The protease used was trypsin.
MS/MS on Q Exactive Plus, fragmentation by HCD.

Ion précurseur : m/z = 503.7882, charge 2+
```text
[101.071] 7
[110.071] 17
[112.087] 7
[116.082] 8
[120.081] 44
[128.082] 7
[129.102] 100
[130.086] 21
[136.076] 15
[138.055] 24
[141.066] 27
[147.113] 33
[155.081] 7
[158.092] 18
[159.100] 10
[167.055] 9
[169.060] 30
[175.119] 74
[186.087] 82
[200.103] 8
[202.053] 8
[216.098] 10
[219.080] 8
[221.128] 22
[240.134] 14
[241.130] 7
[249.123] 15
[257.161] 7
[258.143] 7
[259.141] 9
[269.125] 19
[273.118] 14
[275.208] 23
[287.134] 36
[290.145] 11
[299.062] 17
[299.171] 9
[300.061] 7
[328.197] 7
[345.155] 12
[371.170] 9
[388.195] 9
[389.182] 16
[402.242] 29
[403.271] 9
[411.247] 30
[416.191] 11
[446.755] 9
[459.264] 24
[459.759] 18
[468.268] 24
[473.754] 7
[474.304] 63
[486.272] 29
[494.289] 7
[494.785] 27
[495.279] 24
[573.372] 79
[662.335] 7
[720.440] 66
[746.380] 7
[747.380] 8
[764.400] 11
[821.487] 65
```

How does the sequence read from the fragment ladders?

The precursor ion (m/z 503.7882, charge 2+) has a neutral mass of 1005.562 Da.

y ions read from the C-terminal end; the starting point is water plus a proton (19.018):
y1 147.113: +128.095 = K
y2 275.208: +128.095 = K
y3 403.271: +128.063 = Q
y4 474.304: +71.033 = A
y5 573.372: +99.068 = V
y6 720.440: +147.068 = F
y7 821.487: +101.047 = T
Remaining mass between the last y ion and MH+: 185.08 = a mass that would fit A + N, or G + Q

b series, N-terminal end first, starting from the mass of a proton (1.007):
b2 186.087: +185.080 = a mass that would fit A + N, or G + Q
b3 287.134: +101.047 = T

These steps get as far as {185.080}TFVAQKK, leaving the gaps open.

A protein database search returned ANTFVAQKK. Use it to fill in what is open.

185.080: AN, 185.080 by calculation
Its calculated mass is 1005.561 Da, and the precursor gives 1005.562.

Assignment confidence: very high, 99%
Marked peaks:
| m/z | ion |
|---|---|
| 129.102 | y1-H2O+ |
| 186.087 | b2+ |
| 573.372 | y5+ |
| 720.440 | y6+ |
| 821.487 | y7+ |
| 474.304 | y4+ |
| 120.081 | immonium F |
| 287.134 | b3+ |
| 147.113 | y1+ |
| 169.060 | b2-NH3+ |
| 411.247 | y7++ |
| 402.242 | y7-H2O++ |
| 494.785 | precursor-H2O++ |
| 495.279 | precursor-NH3++ |
| 468.268 | y8++ |
| 459.264 | y8-H2O++ |
| 275.208 | y2+ |
| 221.128 | int(TF-CO) |
| 130.086 | y1-NH3+ |
| 269.125 | b3-H2O+ |
| 459.759 | y8-NH3++ |
| 158.092 | a2+ |
| 249.123 | int(TF) |
| 416.191 | b4-H2O+ |
| 216.098 | int(NT) |
| 403.271 | y3+ |
| 259.141 | a3+ |
| 299.171 | int(VAQ) |
| 200.103 | int(AQ) |
| 328.197 | int(AQK) |
| 257.161 | int(QK) |
| 101.071 | immonium Q |